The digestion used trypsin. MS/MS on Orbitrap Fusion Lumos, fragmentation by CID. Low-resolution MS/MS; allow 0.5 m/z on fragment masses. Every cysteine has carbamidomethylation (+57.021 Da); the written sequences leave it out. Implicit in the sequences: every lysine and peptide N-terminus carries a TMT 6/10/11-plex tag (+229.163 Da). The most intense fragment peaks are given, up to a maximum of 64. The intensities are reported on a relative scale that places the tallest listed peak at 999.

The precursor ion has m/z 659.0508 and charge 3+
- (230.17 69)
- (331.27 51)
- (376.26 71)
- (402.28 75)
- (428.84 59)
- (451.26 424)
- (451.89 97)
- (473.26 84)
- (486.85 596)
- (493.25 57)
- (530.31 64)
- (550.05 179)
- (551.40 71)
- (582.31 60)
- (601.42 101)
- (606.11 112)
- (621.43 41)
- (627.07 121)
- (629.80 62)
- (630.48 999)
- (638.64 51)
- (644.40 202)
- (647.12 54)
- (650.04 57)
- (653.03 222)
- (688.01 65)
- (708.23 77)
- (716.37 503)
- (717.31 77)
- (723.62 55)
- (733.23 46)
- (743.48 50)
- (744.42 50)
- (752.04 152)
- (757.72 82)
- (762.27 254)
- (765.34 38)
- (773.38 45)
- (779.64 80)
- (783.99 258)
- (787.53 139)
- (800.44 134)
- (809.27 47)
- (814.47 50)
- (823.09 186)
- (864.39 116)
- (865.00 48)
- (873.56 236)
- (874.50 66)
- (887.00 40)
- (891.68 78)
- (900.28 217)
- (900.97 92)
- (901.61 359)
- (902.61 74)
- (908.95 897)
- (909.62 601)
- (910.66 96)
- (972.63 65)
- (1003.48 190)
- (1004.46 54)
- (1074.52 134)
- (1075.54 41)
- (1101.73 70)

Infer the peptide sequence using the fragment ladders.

The precursor ion at m/z 659.0508 carries charge 3+, so its neutral mass is 1974.131 Da.

y ladder as read from the C-terminus, with water plus a proton (19.018) as the base:
y1 376.26: +357.24 = K(+229.16)
y(n) 901.61: +525.35 = a gap (residues unknown)
y(n) 972.63: +71.02 = A
y(n) 1101.73: +129.10 = E
What remains between the final y ion and the whole peptide (MH+)? 873.41 = a gap (residues unknown)

Starting from a proton (1.007), the b series reads from the N-terminus:
b1 331.27: +330.26 = T with the terminal +229.16
b2 402.28: +71.01 = A
b3 473.26: +70.98 = A
b4 530.31: +57.05 = G
b5 601.42: +71.11 = A
b6 716.37: +114.95 = D
b7 773.38: +57.01 = G
b9 1003.48: +230.10 = tentatively D + D, or E + T, or M + V, order unknown
b10 1074.52: +71.04 = A

Joining the ladders at b 773.38 and y 1101.73: 101.04 = T

These steps get as far as TAAGADGTEA[525.35]K, leaving the gaps open.

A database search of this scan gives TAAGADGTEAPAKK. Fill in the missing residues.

Gap 525.35 -> PAK[TMT6plex] (525.348)
The peptide's calculated mass is 1974.135 Da.

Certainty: very high, 99%
Assignments:
mz,ion
331.27,b(1)
376.26,y(1)
402.28,b(2)
428.84,b(8)-H2O(2+)
451.26,y(4)(2+)
473.26,b(3)
486.85,y(5)(2+)
493.25,b(9)-H2O(2+)
530.31,b(4)
551.40,y(6)(2+)
601.42,b(5)
630.48,y(8)(2+)
653.03,precursor-H2O(3+)
688.01,y(9)(2+)
716.37,b(6)
717.31,b(6)+i
723.62,y(10)(2+)
752.04,y(11)(2+)
773.38,b(7)
787.53,y(12)(2+) or y(3)-NH3
800.44,b(13)(2+)
823.09,y(13)(2+)
901.61,y(4)
902.61,y(4)+i
972.63,y(5)
1003.48,b(9)
1004.46,b(9)+i
1074.52,b(10)
1075.54,b(10)+i
1101.73,y(6)